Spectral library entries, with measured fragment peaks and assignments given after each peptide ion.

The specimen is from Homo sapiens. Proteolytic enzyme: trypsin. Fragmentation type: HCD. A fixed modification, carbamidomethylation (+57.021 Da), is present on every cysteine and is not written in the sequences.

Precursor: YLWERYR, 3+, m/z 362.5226
112.087 2 immonium R-17
119.049 10
120.081 2
130.065 2
132.081 2
136.076 100 immonium Y
141.102 4
147.044 5
159.092 8 immonium W
170.060 2
171.113 6
173.129 2
175.119 12 y1
181.097 2
199.108 3
221.128 4
247.645 8 y3^2
249.122 1
249.160 20 a2
262.151 2
272.176 2 int(LW-28)
300.171 2 int(LW)
302.086 2
303.213 2
308.848 3
312.168 5 y4^2
319.112 2
328.166 2
338.182 4 y2
346.179 2
388.180 10
396.692 5 y5-17^2
405.206 70 y5^2
414.242 5
461.748 62 y6^2
462.761 14
464.227 7
466.279 6
477.257 3 y3-17
524.268 2
579.362 9
606.299 9 y4-17
609.290 2
623.326 2 y4
653.307 3
726.429 16
755.324 2
766.395 2
792.374 4 y5-17
827.477 12
837.461 2
Chance of being right: 99%

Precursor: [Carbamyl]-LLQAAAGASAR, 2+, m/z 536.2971
183.186 2
185.092 2
199.180 8
200.102 7 int(QA)
205.132 2
209.158 12
222.215 2
225.122 2
226.117 2
227.174 9
228.133 2
237.152 2
242.149 22 int(LQ)
242.186 2 a2
246.153 4 y2
254.112 2
270.180 24 b2
271.138 4 int(QAA)
280.240 5
287.207 5
297.155 1
298.176 2
299.060 8
313.186 7 int(LQA)
325.148 2
333.188 9 y3
342.176 1 int(QAAA)
354.177 2
355.234 8
359.734 1
381.211 1 b3-17
382.171 2
384.226 2 int(LQAA)
392.705 25 y9-18^2
398.238 14 b3
401.709 2 y9^2
404.224 6 y4
415.034 2
418.753 4
419.259 5
426.247 5
440.273 1
449.742 1 y10-17^2
452.249 1 b4-17
453.800 2
459.266 2
461.245 46 y5
469.276 24 b4
491.290 1
498.364 1
507.319 5
507.815 2
509.384 2
510.331 1
516.308 6
516.380 3
516.793 2
526.670 2
532.282 44 y6
532.358 2
539.333 6
540.317 6 b5
544.318 2
580.421 2
582.839 2
587.339 2
587.892 2
588.379 2
589.367 1
603.319 72 y7
619.282 1
619.374 2
633.410 6
660.395 1
674.356 100 y8
676.317 12
700.423 2
711.460 1
715.390 4
716.936 6
717.435 6
739.445 6
779.385 2
784.390 2
785.382 15 y9-17
786.406 2
802.412 52 y9
818.475 1
828.470 26
831.476 2
832.464 1
836.496 28
838.500 6
848.497 2
892.468 19
900.547 2
915.499 15 y10
983.563 16
985.572 5
1031.615 1
Chance of being right: 99%